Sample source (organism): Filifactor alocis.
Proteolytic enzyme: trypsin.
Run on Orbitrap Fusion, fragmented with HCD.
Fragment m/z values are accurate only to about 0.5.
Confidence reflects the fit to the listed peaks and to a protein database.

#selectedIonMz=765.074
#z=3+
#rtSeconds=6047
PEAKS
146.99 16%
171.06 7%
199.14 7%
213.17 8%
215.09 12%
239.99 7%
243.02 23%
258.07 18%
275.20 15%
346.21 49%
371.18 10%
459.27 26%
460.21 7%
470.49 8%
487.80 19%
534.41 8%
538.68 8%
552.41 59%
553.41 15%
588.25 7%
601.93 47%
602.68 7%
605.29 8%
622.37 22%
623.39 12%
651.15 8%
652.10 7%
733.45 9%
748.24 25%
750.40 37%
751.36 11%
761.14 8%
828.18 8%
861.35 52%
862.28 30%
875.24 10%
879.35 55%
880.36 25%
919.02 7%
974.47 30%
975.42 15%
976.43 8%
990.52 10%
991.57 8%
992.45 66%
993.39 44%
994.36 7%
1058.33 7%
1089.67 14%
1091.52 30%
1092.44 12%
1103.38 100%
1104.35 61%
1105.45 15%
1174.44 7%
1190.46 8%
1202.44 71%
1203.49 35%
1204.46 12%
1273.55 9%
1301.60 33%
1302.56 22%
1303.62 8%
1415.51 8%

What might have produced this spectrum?
AFERDEILEVVLEQYIAQK
Assignment confidence: 99%

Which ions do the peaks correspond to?
146.99: y1, 258.07: y2-NH3, 275.20: y2, 346.21: y3, 459.27: y4, 460.21: y4 isotope, 487.80: b8²⁺, 552.41: b9²⁺, 601.93: b10²⁺, 605.29: y5-NH3, 622.37: y5, 623.39: y5 isotope, 733.45: y6-NH3, 748.24: b6, 750.40: y6, 751.36: y6 isotope, 861.35: b7, 862.28: b7 isotope, 879.35: y7, 880.36: y7 isotope, 992.45: y8, 993.39: y8 isotope, 1091.52: y9, 1092.44: y9 isotope, 1103.38: b9, 1104.35: b9 isotope, 1190.46: y10, 1202.44: b10, 1203.49: b10 isotope, 1301.60: b11, 1302.56: b11 isotope

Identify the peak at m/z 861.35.
m/z 861.35: b7, the first 7 residues (AFERDEI), charge 1+.

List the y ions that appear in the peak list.
y1, y2, y3, y4, y5, y6, y7, y8, y9 and y10.